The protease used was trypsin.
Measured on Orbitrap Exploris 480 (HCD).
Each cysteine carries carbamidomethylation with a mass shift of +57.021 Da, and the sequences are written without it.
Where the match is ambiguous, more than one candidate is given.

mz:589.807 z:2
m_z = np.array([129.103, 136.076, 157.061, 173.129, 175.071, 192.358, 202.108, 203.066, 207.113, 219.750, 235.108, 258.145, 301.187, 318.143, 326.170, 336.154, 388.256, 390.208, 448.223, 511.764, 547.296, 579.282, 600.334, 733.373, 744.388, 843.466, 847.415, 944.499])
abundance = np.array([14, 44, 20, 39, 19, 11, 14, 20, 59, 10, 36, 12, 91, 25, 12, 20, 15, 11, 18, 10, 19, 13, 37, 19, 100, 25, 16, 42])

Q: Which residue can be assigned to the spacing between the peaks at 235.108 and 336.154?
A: Observed difference: 101.046. Matching residue: threonine (T). Residue mass: 101.048.

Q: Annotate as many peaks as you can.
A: 388.256 -> y3 +LQK; 600.334 -> y5 +PD; 744.388 -> y7 +GS; 843.466 -> y8 +V; 944.499 -> y9 +T; 235.108 -> b2 +AY; 336.154 -> b3 +T; 579.282 -> b6 +VGS; 129.103 -> y1-H2O; 258.145 -> y2-NH3; 318.143 -> b3-H2O; 207.113 -> a2; 326.170 -> int. PDL; 136.076 -> imm. Y

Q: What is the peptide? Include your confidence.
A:
#1 AYTVGSPDLQK | secure, 99%

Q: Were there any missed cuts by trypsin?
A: The peptide contains none.

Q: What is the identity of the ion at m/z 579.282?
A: You are looking at b6 at m/z 579.282, which corresponds to the first 6 residues (AYTVGS), charge 1+.